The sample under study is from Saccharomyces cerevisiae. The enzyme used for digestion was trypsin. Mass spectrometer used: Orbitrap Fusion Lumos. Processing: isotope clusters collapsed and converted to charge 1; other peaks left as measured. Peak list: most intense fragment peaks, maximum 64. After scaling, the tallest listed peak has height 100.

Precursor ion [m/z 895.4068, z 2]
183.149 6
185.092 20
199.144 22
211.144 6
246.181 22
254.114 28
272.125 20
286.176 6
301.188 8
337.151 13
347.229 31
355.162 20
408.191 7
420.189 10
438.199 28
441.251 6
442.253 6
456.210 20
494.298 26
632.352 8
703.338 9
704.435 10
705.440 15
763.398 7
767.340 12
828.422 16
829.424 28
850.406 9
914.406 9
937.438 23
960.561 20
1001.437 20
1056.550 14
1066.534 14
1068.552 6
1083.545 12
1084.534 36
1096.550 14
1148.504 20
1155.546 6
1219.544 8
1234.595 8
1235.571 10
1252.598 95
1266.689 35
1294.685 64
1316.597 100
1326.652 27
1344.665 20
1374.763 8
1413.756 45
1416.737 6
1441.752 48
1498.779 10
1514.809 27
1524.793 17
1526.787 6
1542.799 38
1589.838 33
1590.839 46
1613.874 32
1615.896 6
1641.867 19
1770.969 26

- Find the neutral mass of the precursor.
  1788.799 Da, calculated as (m/z − 1.00728) × 2.

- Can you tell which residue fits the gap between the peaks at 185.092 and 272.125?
  Gap of 87.033 observed, consistent with residue mass 87.032 for serine (S).

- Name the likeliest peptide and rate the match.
  PSSTTPAFSFGNSTM(ox)NK
Reliability: 99%
Could also be: -

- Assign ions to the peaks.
  y(3) (408.191) | y(7) (767.340) | y(8) (914.406) | y(9) (1001.437) | y(10) (1148.504) | y(11) (1219.544) | y(12) (1316.597) | b(2) (185.092) | b(3) (272.125) | y(7)-CH4SO (703.338) | y(8)-CH4SO (850.406) | y(9)-CH4SO (937.438) | y(11)-CH4SO (1155.546) | y(12)-CH4SO (1252.598) | b(3)-H2O (254.114) | b(4)-H2O (355.162) | b(5)-H2O (456.210)

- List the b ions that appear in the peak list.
  b2 and b3.

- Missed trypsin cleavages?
  Zero.

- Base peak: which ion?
  Ion y(12) is the peak at m/z 1316.597: the last 12 residues (PAFSFGNSTMNK), charge 1+.

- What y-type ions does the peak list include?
  y3, y7, y8, y9, y10, y11 and y12.